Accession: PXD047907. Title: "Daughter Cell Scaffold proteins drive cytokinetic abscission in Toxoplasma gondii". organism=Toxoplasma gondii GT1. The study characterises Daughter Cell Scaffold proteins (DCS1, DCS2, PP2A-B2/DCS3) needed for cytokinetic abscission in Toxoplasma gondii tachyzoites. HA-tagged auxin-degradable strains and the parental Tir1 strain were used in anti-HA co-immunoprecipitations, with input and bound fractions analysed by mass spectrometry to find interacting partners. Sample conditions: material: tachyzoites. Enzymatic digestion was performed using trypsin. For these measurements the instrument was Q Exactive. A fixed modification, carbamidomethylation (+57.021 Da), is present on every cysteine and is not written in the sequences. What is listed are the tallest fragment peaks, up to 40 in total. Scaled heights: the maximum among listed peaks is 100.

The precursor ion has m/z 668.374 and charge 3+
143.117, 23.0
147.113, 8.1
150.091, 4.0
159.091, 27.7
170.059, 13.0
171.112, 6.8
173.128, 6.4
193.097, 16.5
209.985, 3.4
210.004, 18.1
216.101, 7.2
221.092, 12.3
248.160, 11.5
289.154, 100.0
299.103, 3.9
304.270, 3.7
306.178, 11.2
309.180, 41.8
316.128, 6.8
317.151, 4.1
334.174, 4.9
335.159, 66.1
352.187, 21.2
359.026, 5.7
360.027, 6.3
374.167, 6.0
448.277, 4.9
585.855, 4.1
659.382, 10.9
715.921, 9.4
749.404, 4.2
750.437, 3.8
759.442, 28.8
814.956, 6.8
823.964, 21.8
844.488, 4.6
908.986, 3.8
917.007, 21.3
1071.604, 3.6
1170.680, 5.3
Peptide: AVWESLFGLRPWISLTK
Match probability: 99%
Could also be: none
Modifications: none; Monoisotopic mass: 2002.1040 Da; From protein: Putative alpha-glucan water dikinase 1 (TGGT1_214260, S7UQ91); Residues: 1521-1537; Taxon: Toxoplasma gondii; Precursor neutral mass: 2002.100 Da
Annotation: 143.117 a2, 147.113 y1, 159.091 imm W, 171.112 b2, 248.160 y2, 448.277 y4, 585.855 y10++, 659.382 y11++, 715.921 y12++, 750.437 y13-H2O++, 759.442 y13++, 814.956 y14-H2O++, 823.964 y14++, 844.488 y7, 917.007 y15++, 1170.680 y10